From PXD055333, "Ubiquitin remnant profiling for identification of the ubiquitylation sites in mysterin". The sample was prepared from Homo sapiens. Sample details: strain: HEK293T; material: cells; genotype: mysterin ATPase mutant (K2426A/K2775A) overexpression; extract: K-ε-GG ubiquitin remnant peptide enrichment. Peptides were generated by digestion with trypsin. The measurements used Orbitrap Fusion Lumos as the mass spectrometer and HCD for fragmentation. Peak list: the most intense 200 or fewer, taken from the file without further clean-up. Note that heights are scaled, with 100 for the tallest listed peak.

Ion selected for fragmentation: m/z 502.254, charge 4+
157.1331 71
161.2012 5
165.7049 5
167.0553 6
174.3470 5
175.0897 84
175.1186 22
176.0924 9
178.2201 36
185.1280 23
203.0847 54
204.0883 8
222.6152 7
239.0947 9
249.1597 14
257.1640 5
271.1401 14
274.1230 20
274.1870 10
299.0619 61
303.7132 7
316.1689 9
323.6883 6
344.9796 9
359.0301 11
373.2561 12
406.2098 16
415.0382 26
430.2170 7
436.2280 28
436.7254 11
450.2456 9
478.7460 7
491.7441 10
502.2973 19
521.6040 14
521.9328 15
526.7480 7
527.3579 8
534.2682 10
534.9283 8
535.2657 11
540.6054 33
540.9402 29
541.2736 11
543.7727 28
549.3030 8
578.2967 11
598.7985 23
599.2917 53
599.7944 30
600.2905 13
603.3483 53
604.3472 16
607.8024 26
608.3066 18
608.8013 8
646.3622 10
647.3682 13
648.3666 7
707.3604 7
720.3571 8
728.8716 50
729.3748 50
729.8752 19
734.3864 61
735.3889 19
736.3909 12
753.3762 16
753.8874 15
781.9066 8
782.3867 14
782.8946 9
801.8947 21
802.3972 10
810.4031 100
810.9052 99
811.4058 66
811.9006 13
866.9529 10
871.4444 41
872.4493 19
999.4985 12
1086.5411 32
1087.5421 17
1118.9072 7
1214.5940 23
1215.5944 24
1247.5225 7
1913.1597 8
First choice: AMAIYK[+114.0429]QSQHMTEVVR (prob. 0.99)
PTMs: a diglycine remnant of ubiquitin on K6
Elemental formula: C85H140N26O26S2
Matched intensity: 76%
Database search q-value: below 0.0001
Protein: Cellular tumor antigen p53 (TP53, P04637)
Residues: 159-174
Precursor neutral mass: 2004.987 Da
Fragment matches: 157.1331 int AI-28 | 175.0897 a2 | 175.1186 y1 | 176.0924 a2 isotope | 185.1280 int AI | 203.0847 b2 | 204.0883 b2 isotope | 257.1640 y2-17 | 274.1230 b3 | 274.1870 y2 | 316.1689 int MAI | 373.2561 y3 | 406.2098 int YK[+114.0429] | 436.2280 y7^2 | 436.7254 y7^2 isotope | 491.7441 y8-17^2 | 534.2682 int YK[+114.0429]Q | 535.2657 y9-17^2 | 540.6054 y12^3 | 540.9402 y12^3 isotope | 541.2736 y12^3 2nd isotope | 543.7727 y9^2 | 578.2967 y13^3 | 598.7985 y10-18^2 | 599.2917 y10-17^2 | 599.7944 y10-17^2 isotope | 600.2905 y10-17^2 2nd isotope | 603.3483 y5 | 604.3472 y5 isotope | 607.8024 y10^2 | 608.3066 y10^2 isotope | 720.3571 y11-17^2 | 728.8716 y11^2 | 729.3748 y11^2 isotope | 729.8752 y11^2 2nd isotope | 734.3864 y6 | 735.3889 y6 isotope | 736.3909 y6 2nd isotope | 801.8947 y12-17^2 | 802.3972 y12-17^2 isotope | 810.4031 y12^2 | 810.9052 y12^2 isotope | 811.4058 y12^2 2nd isotope | 811.9006 y12^2 3rd isotope | 866.9529 y13^2 | 871.4444 y7 | 872.4493 y7 isotope | 999.4985 y8 | 1086.5411 y9 | 1087.5421 y9 isotope | 1214.5940 y10 | 1215.5944 y10 isotope